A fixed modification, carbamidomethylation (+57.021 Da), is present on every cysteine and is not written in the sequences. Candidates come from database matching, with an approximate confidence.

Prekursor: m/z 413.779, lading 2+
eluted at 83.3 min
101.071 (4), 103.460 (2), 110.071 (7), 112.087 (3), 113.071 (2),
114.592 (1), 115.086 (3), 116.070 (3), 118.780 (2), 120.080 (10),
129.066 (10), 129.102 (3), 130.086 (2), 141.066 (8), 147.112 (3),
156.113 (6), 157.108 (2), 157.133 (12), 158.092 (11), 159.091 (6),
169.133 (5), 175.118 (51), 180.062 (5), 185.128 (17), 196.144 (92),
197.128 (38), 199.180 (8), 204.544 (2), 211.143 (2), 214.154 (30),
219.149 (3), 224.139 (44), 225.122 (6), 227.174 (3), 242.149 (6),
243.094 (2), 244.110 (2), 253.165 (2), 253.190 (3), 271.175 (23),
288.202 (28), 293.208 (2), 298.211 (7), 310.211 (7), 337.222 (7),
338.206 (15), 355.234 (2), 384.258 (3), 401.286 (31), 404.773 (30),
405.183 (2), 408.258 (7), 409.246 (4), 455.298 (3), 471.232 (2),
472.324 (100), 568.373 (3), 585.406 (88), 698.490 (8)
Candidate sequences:
1. QLIAILR	99%
PTMs: none; Chemical formula: C38H71N11O9; Calculated mass: 825.5436 Da; Share of listed intensity explained: 70%; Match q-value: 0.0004; Precursor neutral mass: 825.543 Da
Assigned peaks: 175.12 = y(1) +R | 288.20 = y(2) +L | 401.29 = y(3) +I | 472.32 = y(4) +A | 585.41 = y(5) +I | 293.21 = y(5)^2 | 698.49 = y(6) +L | 242.15 = b(2) +QL | 355.23 = b(3) +I | 157.11 = y(1)-H2O | 158.09 = y(1)-NH3 | 271.18 = y(2)-NH3 | 384.26 = y(3)-NH3 | 455.30 = y(4)-NH3 | 224.14 = b(2)-H2O | 225.12 = b(2)-NH3 | 337.22 = b(3)-H2O | 338.21 = b(3)-NH3 | 408.26 = b(4)-H2O | 409.25 = b(4)-NH3 | 101.07 = a(1) | 214.15 = a(2) | 404.77 = p-H2O^2 | 157.13 = internal IA-CO | 185.13 = internal IA | 199.18 = internal LI-CO | 227.17 = internal LI | 298.21 = internal LIA | 112.09 = Imm-R-NH3

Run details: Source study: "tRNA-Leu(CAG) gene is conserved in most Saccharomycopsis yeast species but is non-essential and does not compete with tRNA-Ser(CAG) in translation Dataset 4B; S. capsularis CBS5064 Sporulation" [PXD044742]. Species of origin: Saccharomycopsis capsularis. Sample details: strain: CBS 5064; material: cells; treatment: sporulation conditions; medium: YM agar; time: 24 days at 25 °C. The digesting enzyme was trypsin. Note that the data were acquired on Q Exactive with HCD fragmentation.